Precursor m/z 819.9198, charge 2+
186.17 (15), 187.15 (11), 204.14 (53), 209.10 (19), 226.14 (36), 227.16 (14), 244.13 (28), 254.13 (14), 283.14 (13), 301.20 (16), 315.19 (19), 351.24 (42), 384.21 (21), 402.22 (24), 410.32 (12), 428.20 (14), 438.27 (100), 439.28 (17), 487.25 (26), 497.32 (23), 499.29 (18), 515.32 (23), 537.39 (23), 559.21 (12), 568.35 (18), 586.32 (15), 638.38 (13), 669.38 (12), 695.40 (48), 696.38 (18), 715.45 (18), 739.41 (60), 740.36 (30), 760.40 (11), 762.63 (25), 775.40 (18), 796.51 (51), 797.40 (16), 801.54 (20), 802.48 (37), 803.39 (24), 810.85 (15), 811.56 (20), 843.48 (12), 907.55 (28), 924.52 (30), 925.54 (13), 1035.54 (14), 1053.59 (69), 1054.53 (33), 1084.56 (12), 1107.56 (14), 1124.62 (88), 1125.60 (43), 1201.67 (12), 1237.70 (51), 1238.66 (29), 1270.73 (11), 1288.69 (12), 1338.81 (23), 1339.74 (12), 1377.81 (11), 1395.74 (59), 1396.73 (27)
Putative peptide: DKGTLAEQTGTVSFGK
Match confidence: almost certain
Lower-ranked matches: none found
Mods: none | Chemical formula: C70H115N19O26 | Theoretical neutral mass: 1637.8261 Da | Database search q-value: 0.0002 | Order not shown by the fragments: G15-K16
Peak assignments: 204.14 (y2); 351.24 (y3); 438.27 (y4); 537.39 (y5); 638.38 (y6); 695.40 (y7); 796.51 (y8); 924.52 (y9); 1053.59 (y10); 1124.62 (y11); 1237.70 (y12); 1338.81 (y13); 1395.74 (y14); 762.63 (y15 2+); 244.13 (b2); 301.20 (b3); 402.22 (b4); 515.32 (b5); 586.32 (b6); 715.45 (b7); 843.48 (b8); 1201.67 (b12); 1288.69 (b13); 186.17 (y2-H2O); 1035.54 (y10-H2O); 1107.56 (y11-NH3); 226.14 (b2-H2O); 283.14 (b3-H2O); 384.21 (b4-H2O); 497.32 (b5-H2O); 568.35 (b6-H2O); 1084.56 (b11-H2O); 1270.73 (b13-H2O); 487.25 (a5); 810.85 (p-H2O 2+); 439.28 (y4 M+1); 696.38 (y7 M+1); 797.40 (y8 M+1); 925.54 (y9 M+1); 1054.53 (y10 M+1); 1125.60 (y11 M+1); 1238.66 (y12 M+1); 1339.74 (y13 M+1); 1396.73 (y14 M+1)

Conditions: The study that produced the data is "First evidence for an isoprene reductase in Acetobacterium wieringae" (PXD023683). Sample details: organism: enrichment culture (Acetobacterium wieringae and Comamonas sp.); material: cells; medium: H2/bicarbonate minimal medium; treatment: no isoprene; time: 10 days. The peptides come from proteins digested with trypsin. Mass spectrometer Orbitrap Fusion Lumos, fragmentation HCD. Low-resolution MS/MS; allow 0.5 m/z on fragment masses.